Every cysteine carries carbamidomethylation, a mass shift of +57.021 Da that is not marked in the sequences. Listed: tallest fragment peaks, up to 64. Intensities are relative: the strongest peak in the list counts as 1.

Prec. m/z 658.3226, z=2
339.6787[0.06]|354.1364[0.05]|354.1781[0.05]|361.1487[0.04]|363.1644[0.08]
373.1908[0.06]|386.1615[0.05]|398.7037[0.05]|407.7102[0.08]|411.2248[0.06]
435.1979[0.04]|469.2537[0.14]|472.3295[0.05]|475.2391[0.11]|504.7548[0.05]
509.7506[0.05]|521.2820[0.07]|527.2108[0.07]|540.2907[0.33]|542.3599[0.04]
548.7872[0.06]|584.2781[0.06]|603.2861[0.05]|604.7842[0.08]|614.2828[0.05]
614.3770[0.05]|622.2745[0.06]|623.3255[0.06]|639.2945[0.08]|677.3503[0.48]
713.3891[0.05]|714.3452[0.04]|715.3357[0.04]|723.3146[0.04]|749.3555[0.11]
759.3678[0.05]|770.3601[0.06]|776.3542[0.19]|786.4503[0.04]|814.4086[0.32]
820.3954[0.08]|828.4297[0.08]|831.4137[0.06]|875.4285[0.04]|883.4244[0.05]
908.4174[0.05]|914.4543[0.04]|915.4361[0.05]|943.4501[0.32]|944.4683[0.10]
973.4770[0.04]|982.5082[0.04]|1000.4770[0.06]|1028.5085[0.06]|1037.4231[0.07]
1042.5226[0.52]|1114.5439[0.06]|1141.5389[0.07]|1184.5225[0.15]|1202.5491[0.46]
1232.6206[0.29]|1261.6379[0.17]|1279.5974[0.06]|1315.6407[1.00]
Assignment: ICVEHHAFFR
Reliability: 99%
Chemical formula: C60H86N18O14S | Monoisotopic mass: 1314.6292 Da | Precursor mass error: +1.1 ppm | Share of listed intensity explained: 57% | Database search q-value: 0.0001 | From protein: FERM, ARHGEF and pleckstrin domain-containing protein 1 (FARP1, Q9Y4F1) | Location: 308-317 | Organism: Homo sapiens
Fragment assignments: 469.2537 = y(3); 540.2907 = y(4); 677.3503 = y(5); 814.4086 = y(6); 407.7102 = y(6)²⁺; 943.4501 = y(7); 1042.5226 = y(8); 1202.5491 = y(9); 373.1908 = b(3); 639.2945 = b(5); 776.3542 = b(6); 1141.5389 = b(9); 1184.5225 = y(9)-H2O; 1315.6407 = precursor

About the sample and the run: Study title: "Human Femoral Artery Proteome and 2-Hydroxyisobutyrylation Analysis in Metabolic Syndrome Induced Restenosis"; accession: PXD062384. Source species: Homo sapiens. Digest: trypsin. Acquisition instrument: timsTOF Pro. The peak lists were processed by MaxQuant, which moves fragments of known charge to their 1+ m/z.